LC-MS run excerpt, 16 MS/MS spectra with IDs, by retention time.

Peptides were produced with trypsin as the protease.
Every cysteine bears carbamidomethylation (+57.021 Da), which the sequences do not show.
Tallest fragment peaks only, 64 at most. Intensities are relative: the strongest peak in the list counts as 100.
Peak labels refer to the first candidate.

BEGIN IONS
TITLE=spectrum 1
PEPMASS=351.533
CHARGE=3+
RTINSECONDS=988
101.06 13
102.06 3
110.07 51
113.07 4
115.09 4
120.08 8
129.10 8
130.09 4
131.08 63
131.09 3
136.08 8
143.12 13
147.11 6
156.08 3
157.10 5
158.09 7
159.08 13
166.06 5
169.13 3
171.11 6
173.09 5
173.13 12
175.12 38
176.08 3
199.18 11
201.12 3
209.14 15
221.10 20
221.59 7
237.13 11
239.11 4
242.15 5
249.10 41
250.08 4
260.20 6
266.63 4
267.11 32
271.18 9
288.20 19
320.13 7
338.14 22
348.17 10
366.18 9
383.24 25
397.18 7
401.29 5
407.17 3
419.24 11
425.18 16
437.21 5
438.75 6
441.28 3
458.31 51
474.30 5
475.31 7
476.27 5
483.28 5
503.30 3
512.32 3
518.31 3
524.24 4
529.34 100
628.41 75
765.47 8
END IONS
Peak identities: y1+ = 175.12; y2+ = 288.20; y3+ = 401.29; y4+ = 458.31; y5+ = 529.34; y6+ = 628.41; y7+ = 765.47; y7++ = 383.24; y9++ = 483.28; b2+ = 159.08; b4+ = 425.18; b5+ = 524.24; y1-NH3+ = 158.09; y2-NH3+ = 271.18; y4-NH3+ = 441.28; y5-NH3+ = 512.32; y8-H2O++ = 438.75; b4-H2O+ = 407.17; a2+ = 131.08; a4+ = 397.18; internal VA-CO = 143.12; internal VA = 171.11; internal HV-CO = 209.14; internal HV = 237.13; internal EH-CO = 239.11; internal AGL = 242.15; internal EH-H2O = 249.10; internal EH = 267.11; internal AEH-H2O = 320.13; internal AEH = 338.14; internal EHV-H2O = 348.17; internal EHV = 366.18; internal AEHV = 437.21; Imm-E = 102.06; Imm-H = 110.07
Sequence: SAEHVAGLLR
Match confidence: 99%
Other possibilities: none
Elemental formula: C45H77N15O14

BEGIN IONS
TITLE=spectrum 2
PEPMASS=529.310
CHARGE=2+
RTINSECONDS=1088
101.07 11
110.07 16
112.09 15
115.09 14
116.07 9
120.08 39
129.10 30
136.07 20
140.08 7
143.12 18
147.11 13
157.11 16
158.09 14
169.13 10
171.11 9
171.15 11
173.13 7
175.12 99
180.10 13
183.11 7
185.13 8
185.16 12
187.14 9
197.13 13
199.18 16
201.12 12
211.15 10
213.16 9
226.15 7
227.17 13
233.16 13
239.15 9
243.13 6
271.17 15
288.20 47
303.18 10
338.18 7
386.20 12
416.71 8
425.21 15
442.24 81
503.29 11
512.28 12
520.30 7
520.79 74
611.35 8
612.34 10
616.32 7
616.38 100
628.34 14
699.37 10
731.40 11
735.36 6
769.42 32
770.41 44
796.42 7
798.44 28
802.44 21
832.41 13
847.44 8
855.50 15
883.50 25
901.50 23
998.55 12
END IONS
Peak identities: y1+ = 175.12; y2+ = 288.20; y5+ = 503.29; y6+ = 616.38; y7+ = 731.40; y8+ = 802.44; y9+ = 901.50; b4+ = 442.24; b6+ = 612.34; b7+ = 699.37; b8+ = 770.41; b9+ = 883.50; y1-H2O+ = 157.11; y1-NH3+ = 158.09; y2-NH3+ = 271.17; b2-NH3+ = 239.15; b4-NH3+ = 425.21; a9+ = 855.50; precursor-H2O++ = 520.30; precursor-NH3++ = 520.79; internal VA-CO = 143.12; internal VA = 171.11; internal AL = 185.13; Imm-R-NH3 = 112.09
Sequence: RVADLGSALR
Match confidence: 99%
Other possibilities: none
Elemental formula: C44H80N16O14

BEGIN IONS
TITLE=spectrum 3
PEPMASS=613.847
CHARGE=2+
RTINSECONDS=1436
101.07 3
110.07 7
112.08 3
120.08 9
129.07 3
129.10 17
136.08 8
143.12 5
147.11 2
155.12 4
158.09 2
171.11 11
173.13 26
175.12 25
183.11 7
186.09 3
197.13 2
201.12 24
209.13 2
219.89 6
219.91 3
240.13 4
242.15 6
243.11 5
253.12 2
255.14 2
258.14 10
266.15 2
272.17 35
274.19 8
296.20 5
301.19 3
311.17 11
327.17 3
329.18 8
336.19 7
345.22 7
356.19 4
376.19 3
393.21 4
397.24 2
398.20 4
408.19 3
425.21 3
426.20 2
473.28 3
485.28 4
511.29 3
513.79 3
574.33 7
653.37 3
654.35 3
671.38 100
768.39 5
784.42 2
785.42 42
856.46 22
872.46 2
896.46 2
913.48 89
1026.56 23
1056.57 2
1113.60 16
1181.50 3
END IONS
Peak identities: y1+ = 175.12; y2+ = 274.19; y3+ = 345.22; y4+ = 473.28; y5+ = 574.33; y6+ = 671.38; y6++ = 336.19; y7+ = 785.42; y7++ = 393.21; y8+ = 856.46; y9+ = 913.48; y10+ = 1026.56; y10++ = 513.79; y11+ = 1113.60; b2+ = 201.12; y1-NH3+ = 158.09; y6-NH3+ = 654.35; y7-NH3+ = 768.39; y9-NH3+ = 896.46; b2-H2O+ = 183.11; b3-H2O+ = 296.20; a2+ = 173.13; internal GA = 129.07; internal IG-CO = 143.12; internal IG = 171.11; internal AN = 186.09; internal SIG-H2O = 240.13; internal IGA = 242.15; internal GAN = 243.11; internal SIG = 258.14; internal PTQ = 327.17; internal SIGA = 329.18; internal IGAN = 356.19; internal PTQA = 398.20; Imm-Q = 101.07
Sequence: ISIGANPTQAVR
Match confidence: 99%
Other possibilities: none
Elemental formula: C52H91N17O17

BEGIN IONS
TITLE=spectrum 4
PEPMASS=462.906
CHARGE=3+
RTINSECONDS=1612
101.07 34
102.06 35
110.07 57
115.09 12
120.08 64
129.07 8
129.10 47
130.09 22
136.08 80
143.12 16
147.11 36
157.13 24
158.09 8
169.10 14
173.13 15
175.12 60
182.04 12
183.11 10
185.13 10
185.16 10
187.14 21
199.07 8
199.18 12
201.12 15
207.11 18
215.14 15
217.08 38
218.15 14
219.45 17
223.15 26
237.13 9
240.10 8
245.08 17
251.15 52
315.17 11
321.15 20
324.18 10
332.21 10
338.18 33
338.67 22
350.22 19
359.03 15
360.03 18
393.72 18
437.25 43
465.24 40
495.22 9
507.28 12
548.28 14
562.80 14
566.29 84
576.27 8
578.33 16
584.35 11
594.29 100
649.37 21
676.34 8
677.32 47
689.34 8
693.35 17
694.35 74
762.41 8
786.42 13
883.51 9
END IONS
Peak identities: y1+ = 175.12; y2+ = 338.18; y3+ = 437.25; y4+ = 566.29; y5+ = 694.35; b2+ = 251.15; b3+ = 350.22; b4+ = 465.24; b5+ = 594.29; b6+ = 693.35; y1-NH3+ = 158.09; y2-NH3+ = 321.15; y4-H2O+ = 548.28; y5-H2O+ = 676.34; y5-NH3+ = 677.32; y5-H2O++ = 338.67; b3-H2O+ = 332.21; b5-H2O+ = 576.27; a2+ = 223.15; internal DE-CO = 217.08; internal DE = 245.08; Imm-Q = 101.07; Imm-E = 102.06; Imm-H = 110.07; Imm-Y = 136.08
Sequence: HLVDEVQEVYR
Match confidence: 99%
Other possibilities: none
Elemental formula: C61H95N17O20

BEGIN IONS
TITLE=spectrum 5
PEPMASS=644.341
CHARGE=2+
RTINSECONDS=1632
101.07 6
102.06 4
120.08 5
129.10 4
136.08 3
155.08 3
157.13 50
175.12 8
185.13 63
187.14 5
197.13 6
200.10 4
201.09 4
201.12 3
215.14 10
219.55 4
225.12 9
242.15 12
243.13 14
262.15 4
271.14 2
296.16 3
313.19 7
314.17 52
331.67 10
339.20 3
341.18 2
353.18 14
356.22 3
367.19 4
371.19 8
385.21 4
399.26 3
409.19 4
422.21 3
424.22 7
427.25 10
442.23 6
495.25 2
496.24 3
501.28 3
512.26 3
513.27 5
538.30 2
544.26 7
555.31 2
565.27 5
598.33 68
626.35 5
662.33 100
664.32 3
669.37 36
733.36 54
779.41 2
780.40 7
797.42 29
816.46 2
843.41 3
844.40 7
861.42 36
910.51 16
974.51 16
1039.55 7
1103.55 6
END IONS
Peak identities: y1+ = 175.12; y2+ = 262.15; y3+ = 409.19; y5+ = 565.27; y6+ = 662.33; y6++ = 331.67; y7+ = 733.36; y8+ = 861.42; y9+ = 974.51; y10+ = 1103.55; b2+ = 185.13; b3+ = 314.17; b4+ = 427.25; b5+ = 555.31; b6+ = 626.35; y5-CH4SO+ = 501.28; y6-CH4SO+ = 598.33; y7-CH4SO+ = 669.37; y8-CH4SO+ = 797.42; y8-H2O+ = 843.41; y8-NH3+ = 844.40; y8-H2O++ = 422.21; y9-CH4SO+ = 910.51; y10-CH4SO+ = 1039.55; b3-H2O+ = 296.16; a2+ = 157.13; a4+ = 399.26; internal PG = 155.08; internal QA = 200.10; internal LE-CO = 215.14; internal LE-H2O = 225.12; internal LQ = 242.15; internal LE = 243.13; internal LQA = 313.19; internal ELQ-H2O = 353.18; internal LEL = 356.22; internal ELQ = 371.19; internal ELQA = 442.23; Imm-Q = 101.07; Imm-E = 102.06
Sequence: ALELQAPGVM[Oxidation]SR
Match confidence: 99%
Other possibilities: none
Elemental formula: C54H94N16O18S

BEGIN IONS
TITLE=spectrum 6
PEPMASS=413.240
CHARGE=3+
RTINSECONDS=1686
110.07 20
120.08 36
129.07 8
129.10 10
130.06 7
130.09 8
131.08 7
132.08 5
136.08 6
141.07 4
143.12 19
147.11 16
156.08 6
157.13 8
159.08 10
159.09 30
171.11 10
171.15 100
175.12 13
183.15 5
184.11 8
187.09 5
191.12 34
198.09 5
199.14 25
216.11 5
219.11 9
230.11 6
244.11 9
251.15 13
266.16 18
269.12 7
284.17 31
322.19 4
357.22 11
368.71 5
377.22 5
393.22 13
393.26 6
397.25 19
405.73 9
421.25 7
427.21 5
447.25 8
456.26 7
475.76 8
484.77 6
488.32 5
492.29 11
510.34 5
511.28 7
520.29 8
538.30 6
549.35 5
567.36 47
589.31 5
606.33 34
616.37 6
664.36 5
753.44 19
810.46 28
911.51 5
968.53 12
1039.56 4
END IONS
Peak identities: y1+ = 147.11; y2+ = 284.17; y3+ = 397.25; y4+ = 510.34; y5+ = 567.36; y6+ = 753.44; y6++ = 377.22; y7+ = 810.46; y7++ = 405.73; y8+ = 911.51; y8++ = 456.26; y9+ = 968.53; y9++ = 484.77; y10+ = 1039.56; y10++ = 520.29; b2+ = 199.14; y1-H2O+ = 129.10; y1-NH3+ = 130.09; y2-H2O+ = 266.16; y6-NH3++ = 368.71; y8-H2O++ = 447.25; y9-H2O++ = 475.76; y10-H2O++ = 511.28; a2+ = 171.15; internal AG = 129.07; internal GT-CO = 131.08; internal GT-H2O = 141.07; internal VA-CO = 143.12; internal GT = 159.08; internal VA = 171.11; internal GW-CO = 216.11; internal AGT = 230.11; internal GW = 244.11; internal LH = 251.15; internal GILH = 421.25; Imm-H = 110.07; Imm-W = 159.09
Sequence: VVAGTGWGILHK
Match confidence: 99%
Other possibilities: none
Elemental formula: C58H92N16O14

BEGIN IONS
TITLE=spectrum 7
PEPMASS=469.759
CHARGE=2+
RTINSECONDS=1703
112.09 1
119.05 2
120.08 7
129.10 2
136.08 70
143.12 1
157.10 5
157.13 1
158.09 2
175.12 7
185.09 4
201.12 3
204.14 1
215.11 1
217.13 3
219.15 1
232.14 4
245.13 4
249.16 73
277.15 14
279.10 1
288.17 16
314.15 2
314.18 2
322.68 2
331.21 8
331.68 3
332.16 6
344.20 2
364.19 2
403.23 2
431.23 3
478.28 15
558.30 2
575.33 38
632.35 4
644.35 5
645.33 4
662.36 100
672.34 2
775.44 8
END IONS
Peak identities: y1+ = 175.12; y2+ = 232.14; y3+ = 331.21; y4+ = 478.28; y5+ = 575.33; y5++ = 288.17; y6+ = 662.36; y6++ = 331.68; y7+ = 775.44; b2+ = 277.15; b3+ = 364.19; y1-NH3+ = 158.09; y2-NH3+ = 215.11; y3-NH3+ = 314.18; y5-NH3+ = 558.30; y6-H2O+ = 644.35; y6-NH3+ = 645.33; y6-H2O++ = 322.68; a2+ = 249.16; internal VG-CO = 129.10; internal VG = 157.10; internal SP = 185.09; internal IS = 201.12; internal PF-CO = 217.13; internal PF = 245.13; internal SPF-H2O = 314.15; internal SPF = 332.16; internal PFV = 344.20; internal SPFV = 431.23; Imm-R-NH3 = 112.09; Imm-F = 120.08; Imm-Y = 136.08
Sequence: YISPFVGR
Match confidence: 99%
Other possibilities: none
Elemental formula: C45H67N11O11

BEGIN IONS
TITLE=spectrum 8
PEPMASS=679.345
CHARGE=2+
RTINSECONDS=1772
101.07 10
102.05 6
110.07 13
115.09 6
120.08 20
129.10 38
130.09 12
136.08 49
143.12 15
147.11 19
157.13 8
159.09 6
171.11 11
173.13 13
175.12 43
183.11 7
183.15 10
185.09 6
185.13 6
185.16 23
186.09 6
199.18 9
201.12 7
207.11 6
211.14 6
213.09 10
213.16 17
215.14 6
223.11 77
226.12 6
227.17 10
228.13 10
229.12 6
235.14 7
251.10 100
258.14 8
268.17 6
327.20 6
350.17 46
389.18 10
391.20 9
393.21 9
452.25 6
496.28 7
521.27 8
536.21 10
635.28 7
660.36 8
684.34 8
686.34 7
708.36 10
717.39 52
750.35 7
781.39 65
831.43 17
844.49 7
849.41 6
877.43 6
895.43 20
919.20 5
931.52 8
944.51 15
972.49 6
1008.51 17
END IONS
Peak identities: y1+ = 147.11; y3+ = 393.21; y4+ = 521.27; y5+ = 684.34; y6+ = 781.39; y6++ = 391.20; y7+ = 895.43; y8+ = 1008.51; b2+ = 251.10; b3+ = 350.17; y1-H2O+ = 129.10; y1-NH3+ = 130.09; y6-CH4SO+ = 717.39; y7-CH4SO+ = 831.43; y8-CH4SO+ = 944.51; a2+ = 223.11; internal VL-CO = 185.16; internal VL = 213.16; internal LN = 228.13; internal VLN = 327.20; internal PYQ = 389.18; internal PYQM[Oxidation] = 536.21; internal PYQM[Oxidation]V = 635.28; Imm-Q = 101.07; Imm-Y = 136.08
Sequence: SYVLNPYQM[Oxidation]VK
Match confidence: 99%
Other possibilities: none
Elemental formula: C62H96N14O18S

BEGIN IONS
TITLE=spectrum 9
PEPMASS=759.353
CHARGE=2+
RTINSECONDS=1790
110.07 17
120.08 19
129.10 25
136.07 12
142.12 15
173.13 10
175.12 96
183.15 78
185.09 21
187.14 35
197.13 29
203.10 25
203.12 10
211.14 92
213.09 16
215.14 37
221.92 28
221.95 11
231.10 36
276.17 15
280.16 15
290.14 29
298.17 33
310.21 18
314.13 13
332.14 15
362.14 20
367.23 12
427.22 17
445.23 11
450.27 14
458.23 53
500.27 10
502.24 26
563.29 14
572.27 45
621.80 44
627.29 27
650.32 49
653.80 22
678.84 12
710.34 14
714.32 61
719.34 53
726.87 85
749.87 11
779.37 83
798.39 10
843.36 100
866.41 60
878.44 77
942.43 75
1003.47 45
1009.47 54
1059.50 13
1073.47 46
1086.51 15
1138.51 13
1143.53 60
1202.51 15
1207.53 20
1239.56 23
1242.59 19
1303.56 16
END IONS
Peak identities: y1+ = 175.12; y2+ = 276.17; y5+ = 627.29; y6+ = 714.32; y7+ = 843.36; y8+ = 942.43; y9+ = 1073.47; y10+ = 1202.51; y11+ = 1303.56; b2+ = 215.14; b4+ = 445.23; y5-CH4SO+ = 563.29; y6-CH4SO+ = 650.32; y7-CH4SO+ = 779.37; y8-CH4SO+ = 878.44; y9-CH4SO+ = 1009.47; y10-CH4SO+ = 1138.51; y11-CH4SO+ = 1239.56; b2-H2O+ = 197.13; b3-H2O+ = 298.17; b4-H2O+ = 427.22; a2+ = 187.14; internal TTE-H2O = 314.13; internal TTE = 332.14; internal TEM = 362.14; Imm-F = 120.08
Sequence: LTTEMVESGM[Oxidation]FTR
Match confidence: 99%
Other possibilities: none
Elemental formula: C63H104N16O23S2

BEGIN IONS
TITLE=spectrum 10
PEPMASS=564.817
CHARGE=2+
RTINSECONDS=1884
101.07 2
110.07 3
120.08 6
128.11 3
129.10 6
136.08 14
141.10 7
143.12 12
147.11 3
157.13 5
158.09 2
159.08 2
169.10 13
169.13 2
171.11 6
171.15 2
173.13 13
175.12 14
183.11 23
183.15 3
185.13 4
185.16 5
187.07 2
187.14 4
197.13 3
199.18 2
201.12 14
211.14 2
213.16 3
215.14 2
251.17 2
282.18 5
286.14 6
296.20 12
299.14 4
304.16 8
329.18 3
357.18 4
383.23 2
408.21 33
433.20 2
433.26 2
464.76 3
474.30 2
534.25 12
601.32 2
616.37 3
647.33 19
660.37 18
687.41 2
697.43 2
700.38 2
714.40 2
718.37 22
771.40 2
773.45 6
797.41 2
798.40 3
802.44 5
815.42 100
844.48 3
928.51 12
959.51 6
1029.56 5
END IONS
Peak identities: y1+ = 175.12; y2+ = 304.16; y3+ = 433.20; y4+ = 534.25; y5+ = 647.33; y6+ = 718.37; y7+ = 815.42; y7++ = 408.21; y8+ = 928.51; y8++ = 464.76; y9+ = 1029.56; b2+ = 201.12; y1-NH3+ = 158.09; y7-H2O+ = 797.41; y7-NH3+ = 798.40; b2-H2O+ = 183.11; b3-H2O+ = 296.20; a2+ = 173.13; internal PA-CO = 141.10; internal AL-CO = 157.13; internal PA = 169.10; internal LP-CO = 183.15; internal AL = 185.13; internal TL-CO = 187.14; internal TL-H2O = 197.13; internal LP = 211.14; internal TL = 215.14; internal LPA = 282.18; internal TLPA = 383.23
Sequence: VTLPALTEER
Match confidence: 99%
Other possibilities: none
Elemental formula: C49H85N13O17

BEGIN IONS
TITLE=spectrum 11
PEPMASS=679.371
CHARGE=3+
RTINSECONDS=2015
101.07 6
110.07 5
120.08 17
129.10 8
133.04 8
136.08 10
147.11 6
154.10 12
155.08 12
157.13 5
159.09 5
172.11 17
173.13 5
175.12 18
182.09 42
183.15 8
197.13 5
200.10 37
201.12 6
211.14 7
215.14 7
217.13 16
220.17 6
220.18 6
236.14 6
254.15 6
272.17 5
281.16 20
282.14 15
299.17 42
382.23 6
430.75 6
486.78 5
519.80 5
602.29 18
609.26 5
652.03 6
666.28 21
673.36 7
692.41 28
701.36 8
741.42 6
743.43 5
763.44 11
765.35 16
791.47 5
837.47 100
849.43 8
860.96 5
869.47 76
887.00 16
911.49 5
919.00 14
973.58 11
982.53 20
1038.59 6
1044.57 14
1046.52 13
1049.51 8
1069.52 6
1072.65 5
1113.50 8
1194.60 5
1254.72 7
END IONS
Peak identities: y1+ = 175.12; y5+ = 609.26; y6+ = 666.28; y7+ = 765.35; y10+ = 1046.52; y16++ = 869.47; y17++ = 919.00; b2+ = 200.10; b3+ = 299.17; y6-CH4SO+ = 602.29; y7-CH4SO+ = 701.36; y9-CH4SO+ = 911.49; y10-CH4SO+ = 982.53; y12-CH4SO+ = 1194.60; y16-CH4SO++ = 837.47; y16-NH3++ = 860.96; y17-CH4SO++ = 887.00; b2-H2O+ = 182.09; b3-H2O+ = 281.16; b3-NH3+ = 282.14; b9-H2O++ = 486.78; b10-NH3+ = 1044.57; b12-NH3+ = 1254.72; a1+ = 101.07; a2+ = 172.11; precursor-H2O+++ = 673.36; internal PL-CO = 183.15; internal VP = 197.13; internal PL = 211.14; internal PLIRPD = 692.41
Sequence: QAVPLIRPDAPLVGTGM[Oxidation]ER
Match confidence: 90%
Other possibilities: none
Elemental formula: C88H150N26O27S

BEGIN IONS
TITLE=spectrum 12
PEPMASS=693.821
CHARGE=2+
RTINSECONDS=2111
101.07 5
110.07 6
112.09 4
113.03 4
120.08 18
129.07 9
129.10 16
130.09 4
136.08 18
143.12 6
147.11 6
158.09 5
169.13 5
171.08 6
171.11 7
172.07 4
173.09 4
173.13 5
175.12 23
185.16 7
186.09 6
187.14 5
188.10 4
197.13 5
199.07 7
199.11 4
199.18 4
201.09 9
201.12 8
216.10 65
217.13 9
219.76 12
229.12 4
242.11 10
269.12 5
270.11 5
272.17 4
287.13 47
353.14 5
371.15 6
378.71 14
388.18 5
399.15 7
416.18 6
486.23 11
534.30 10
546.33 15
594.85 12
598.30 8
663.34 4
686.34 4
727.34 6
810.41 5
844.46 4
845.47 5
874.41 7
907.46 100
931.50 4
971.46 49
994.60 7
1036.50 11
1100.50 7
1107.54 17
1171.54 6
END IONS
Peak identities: y1+ = 175.12; y4+ = 598.30; y5+ = 727.34; y6+ = 874.41; y7+ = 971.46; y7++ = 486.23; y8+ = 1100.50; y9+ = 1171.54; b2+ = 216.10; b3+ = 287.13; b4+ = 416.18; y1-NH3+ = 158.09; y4-CH4SO+ = 534.30; y5-CH4SO+ = 663.34; y6-CH4SO+ = 810.41; y7-CH4SO+ = 907.46; y8-CH4SO+ = 1036.50; y9-CH4SO+ = 1107.54; b2-NH3+ = 199.07; b3-H2O+ = 269.12; b3-NH3+ = 270.11; b4-NH3+ = 399.15; a2+ = 188.10; a4+ = 388.18; internal AE-CO = 173.09; internal NA = 186.09; internal AE = 201.09; Imm-R-NH3 = 112.09; Imm-F = 120.08; Imm-Y = 136.08
Sequence: TNAEPFEYLM[Oxidation]R
Match confidence: 99%
Other possibilities: none
Elemental formula: C61H91N15O20S

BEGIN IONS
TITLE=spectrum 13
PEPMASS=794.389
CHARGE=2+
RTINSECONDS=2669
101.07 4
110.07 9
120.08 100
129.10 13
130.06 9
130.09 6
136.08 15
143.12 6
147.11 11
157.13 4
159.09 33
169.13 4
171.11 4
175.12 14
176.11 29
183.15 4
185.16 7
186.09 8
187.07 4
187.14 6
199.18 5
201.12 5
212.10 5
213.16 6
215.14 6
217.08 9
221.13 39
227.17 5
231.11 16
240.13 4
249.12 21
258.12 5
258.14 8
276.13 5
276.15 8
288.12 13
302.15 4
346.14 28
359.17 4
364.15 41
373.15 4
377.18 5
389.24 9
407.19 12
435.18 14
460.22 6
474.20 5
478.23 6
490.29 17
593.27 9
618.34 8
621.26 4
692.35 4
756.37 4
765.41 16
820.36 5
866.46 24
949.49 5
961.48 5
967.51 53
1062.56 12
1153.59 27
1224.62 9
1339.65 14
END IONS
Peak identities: y1+ = 147.11; y2+ = 276.15; y3+ = 389.24; y4+ = 490.29; y5+ = 618.34; y6+ = 765.41; y7+ = 866.46; y8+ = 967.51; y9+ = 1153.59; y10+ = 1224.62; y11+ = 1339.65; b2+ = 249.12; b3+ = 364.15; b4+ = 435.18; b5+ = 621.26; y1-H2O+ = 129.10; y1-NH3+ = 130.09; y2-H2O+ = 258.14; y8-H2O+ = 949.49; b2-H2O+ = 231.11; b3-H2O+ = 346.14; a2+ = 221.13; a4+ = 407.19; a5+ = 593.27; internal DA = 187.07; internal TI-CO = 187.14; internal TI = 215.14; internal TD = 217.08; internal AW = 258.12; internal FQ = 276.13; internal TDA = 288.12; internal AWT = 359.17; internal DAW = 373.15; internal TFQ = 377.18; internal AWTT = 460.22; internal TDAW = 474.20; internal TTFQ = 478.23; Imm-Q = 101.07; Imm-F = 120.08; Imm-W = 159.09
Sequence: FTDAWTTFQTIEK
Match confidence: 99%
Other possibilities: none
Elemental formula: C74H106N16O23

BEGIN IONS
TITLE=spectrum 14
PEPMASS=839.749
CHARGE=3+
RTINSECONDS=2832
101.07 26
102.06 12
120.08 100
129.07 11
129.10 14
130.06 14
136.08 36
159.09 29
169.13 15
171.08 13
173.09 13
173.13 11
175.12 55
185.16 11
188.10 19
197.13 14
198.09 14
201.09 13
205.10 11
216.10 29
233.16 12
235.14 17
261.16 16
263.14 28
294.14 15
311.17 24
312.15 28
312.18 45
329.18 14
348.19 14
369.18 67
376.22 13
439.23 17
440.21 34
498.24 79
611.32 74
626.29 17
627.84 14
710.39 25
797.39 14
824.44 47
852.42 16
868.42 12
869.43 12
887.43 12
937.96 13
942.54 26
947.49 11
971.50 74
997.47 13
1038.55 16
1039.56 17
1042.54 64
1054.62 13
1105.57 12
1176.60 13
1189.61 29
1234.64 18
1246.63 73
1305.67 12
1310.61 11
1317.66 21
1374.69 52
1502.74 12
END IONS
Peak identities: y1+ = 175.12; y2+ = 312.18; y4+ = 498.24; y5+ = 611.32; y6+ = 710.39; y7+ = 824.44; y8+ = 971.50; y9+ = 1042.54; y10+ = 1189.61; y11+ = 1246.63; y12+ = 1317.66; y13+ = 1374.69; y14+ = 1502.74; y17++ = 887.43; y18++ = 937.96; b2+ = 216.10; b3+ = 329.18; b2-H2O+ = 198.09; b3-H2O+ = 311.17; b3-NH3+ = 312.15; b4-NH3+ = 369.18; b5-H2O+ = 439.23; b5-NH3+ = 440.21; b6-NH3+ = 626.29; b8-H2O+ = 797.39; b9-H2O+ = 868.42; b10-H2O+ = 997.47; b14-H2O+ = 1310.61; a1+ = 101.07; a2+ = 188.10; internal GA = 129.07; internal TA = 173.09; internal AE = 201.09; internal GF = 205.10; Imm-E = 102.06; Imm-F = 120.08; Imm-W = 159.09; b9-H2O+ 13C = 869.43
Sequence: QSLGAWTAAEQGAGFAFNVIGEHR
Match confidence: 99%
Other possibilities: none
Elemental formula: C112H165N33O34

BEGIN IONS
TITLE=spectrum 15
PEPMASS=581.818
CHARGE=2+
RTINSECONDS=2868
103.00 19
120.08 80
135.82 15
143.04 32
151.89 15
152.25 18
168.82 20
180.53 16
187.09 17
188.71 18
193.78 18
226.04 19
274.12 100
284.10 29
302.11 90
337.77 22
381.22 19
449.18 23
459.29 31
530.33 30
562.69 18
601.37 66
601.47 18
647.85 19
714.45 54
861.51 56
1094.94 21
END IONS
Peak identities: y4+ = 459.29; y5+ = 530.33; y6+ = 601.37; y7+ = 714.45; y8+ = 861.51; b2+ = 302.11; b3+ = 449.18; b2-H2O+ = 284.10; a2+ = 274.12; Imm-F = 120.08
Sequence: DWFLAALQAK
Match confidence: 99%
Other possibilities: none
Elemental formula: C56H83N13O14

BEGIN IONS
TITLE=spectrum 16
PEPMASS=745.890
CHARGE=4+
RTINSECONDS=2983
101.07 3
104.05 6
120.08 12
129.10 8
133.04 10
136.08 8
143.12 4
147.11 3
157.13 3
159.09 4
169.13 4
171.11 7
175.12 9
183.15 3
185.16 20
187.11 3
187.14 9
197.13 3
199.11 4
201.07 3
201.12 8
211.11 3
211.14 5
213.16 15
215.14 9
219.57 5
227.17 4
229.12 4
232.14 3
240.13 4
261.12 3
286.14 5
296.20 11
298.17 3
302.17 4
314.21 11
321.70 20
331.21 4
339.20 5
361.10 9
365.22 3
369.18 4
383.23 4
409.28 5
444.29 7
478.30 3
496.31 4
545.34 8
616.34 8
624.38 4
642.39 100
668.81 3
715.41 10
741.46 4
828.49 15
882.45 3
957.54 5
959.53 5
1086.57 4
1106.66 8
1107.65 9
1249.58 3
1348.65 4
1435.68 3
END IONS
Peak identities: y1+ = 175.12; y2+ = 232.14; y3+ = 331.21; y4+ = 444.29; y5+ = 545.34; y6+ = 642.39; y6++ = 321.70; y7+ = 741.46; y9+ = 959.53; b2+ = 213.16; b3+ = 314.21; y6-H2O+ = 624.38; b3-H2O+ = 296.20; b4-H2O+ = 409.28; b5-H2O+ = 496.31; a2+ = 185.16; internal GI-CO = 143.12; internal VP-CO = 169.13; internal GI = 171.11; internal PL-CO = 183.15; internal LT-CO = 187.14; internal VP = 197.13; internal PT = 199.11; internal IS = 201.12; internal PL = 211.14; internal LT = 215.14; internal LL = 227.17; internal LD = 229.12; internal ISP = 298.17; internal TIS = 302.17; Imm-M = 104.05; Imm-C(cam) = 133.04; Imm-W = 159.09
Sequence: VLTISPLLDDWHGISDVCM[Oxidation]AVPTIVGR
Match confidence: 90%
Other possibilities: none
Elemental formula: C132H214N34O40S2